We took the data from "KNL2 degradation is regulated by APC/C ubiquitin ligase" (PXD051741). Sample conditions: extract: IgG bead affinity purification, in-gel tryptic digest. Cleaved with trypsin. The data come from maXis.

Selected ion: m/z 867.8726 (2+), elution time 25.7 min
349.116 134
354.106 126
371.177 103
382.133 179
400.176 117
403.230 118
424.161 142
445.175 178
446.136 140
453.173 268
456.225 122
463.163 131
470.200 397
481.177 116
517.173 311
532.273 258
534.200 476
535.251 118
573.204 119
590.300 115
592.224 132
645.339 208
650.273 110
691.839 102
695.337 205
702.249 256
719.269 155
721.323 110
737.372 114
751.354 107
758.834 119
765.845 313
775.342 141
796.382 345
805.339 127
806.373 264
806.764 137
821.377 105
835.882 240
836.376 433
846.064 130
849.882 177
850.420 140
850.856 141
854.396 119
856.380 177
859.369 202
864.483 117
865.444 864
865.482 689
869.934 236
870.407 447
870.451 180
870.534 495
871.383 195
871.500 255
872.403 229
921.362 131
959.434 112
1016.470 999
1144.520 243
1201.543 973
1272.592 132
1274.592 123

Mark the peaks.
403.23 (y3 +EVR), 532.27 (y4 +E), 695.34 (y5 +Y), 796.38 (y6 +T), 959.43 (y7 +Y), 1016.47 (y8 +G), 1144.52 (y9 +Q), 1201.54 (y10 +G), 1272.59 (y11 +A), 765.85 (y14^2+ +SGN), 349.12 (b4), 463.16 (b5 +N), 534.20 (b6 +A), 719.27 (b8 +GQ), 446.14 (b5-NH3), 470.20 (b6-CH4SO), 517.17 (b6-NH3), 573.20 (b7-H2O), 702.25 (b8-NH3), 921.36 (b10-H2O), 859.37 (p-NH3^2+)

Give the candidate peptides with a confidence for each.
M[+15.9949]GSGNAGQGYTYEEVR, 0.99

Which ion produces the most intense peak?
The peak at m/z 1016.470 belongs to y8, i.e. the last 8 residues (GYTYEEVR), charge 1+.